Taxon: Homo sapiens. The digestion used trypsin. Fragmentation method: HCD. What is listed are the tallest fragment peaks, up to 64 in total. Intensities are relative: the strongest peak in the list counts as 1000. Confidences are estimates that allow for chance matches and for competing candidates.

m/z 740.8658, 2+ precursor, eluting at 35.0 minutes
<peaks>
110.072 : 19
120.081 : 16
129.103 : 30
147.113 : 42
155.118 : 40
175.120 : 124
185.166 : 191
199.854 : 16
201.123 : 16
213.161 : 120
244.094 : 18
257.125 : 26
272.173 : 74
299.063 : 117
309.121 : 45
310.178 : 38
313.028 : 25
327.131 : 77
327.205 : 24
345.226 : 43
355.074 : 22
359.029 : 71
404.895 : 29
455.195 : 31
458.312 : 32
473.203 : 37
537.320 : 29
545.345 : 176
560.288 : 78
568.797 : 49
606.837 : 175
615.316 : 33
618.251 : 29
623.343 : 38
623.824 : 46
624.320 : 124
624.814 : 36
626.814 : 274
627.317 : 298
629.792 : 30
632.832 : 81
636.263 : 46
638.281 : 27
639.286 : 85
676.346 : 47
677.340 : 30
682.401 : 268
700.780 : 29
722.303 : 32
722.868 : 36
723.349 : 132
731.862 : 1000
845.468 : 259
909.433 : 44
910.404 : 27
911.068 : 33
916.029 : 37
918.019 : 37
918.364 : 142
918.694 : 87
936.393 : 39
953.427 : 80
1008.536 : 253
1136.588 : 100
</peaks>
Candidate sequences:
- ESQQYYHSLAVR (confidence 99%)
PTMs: none; Formula: C65H97N19O21; Precursor error: +4.3 ppm; Matched intensity: 55%; Protein match: Inactive tyrosine-protein kinase PEAK1 (PEAK1, Q9H792); Neutral mass: 1479.717 Da
Assignments: 175.120: y1 | 345.226: y3 | 458.312: y4 | 545.345: y5 | 682.401: y6 | 845.468: y7 | 1008.536: y8 | 1136.588: y9 | 568.797: y9++ | 632.832: y10++ | 676.346: y11++ | 473.203: b4 | 636.263: b5 | 936.393: b7 | 560.288: y9-NH3++ | 623.824: y10-H2O++ | 624.320: y10-NH3++ | 327.131: b3-H2O | 455.195: b4-H2O | 618.251: b5-H2O | 918.364: b7-H2O | 731.862: precursor-H2O++ | 201.123: SL internal | 257.125: QQ internal | 110.072: immonium H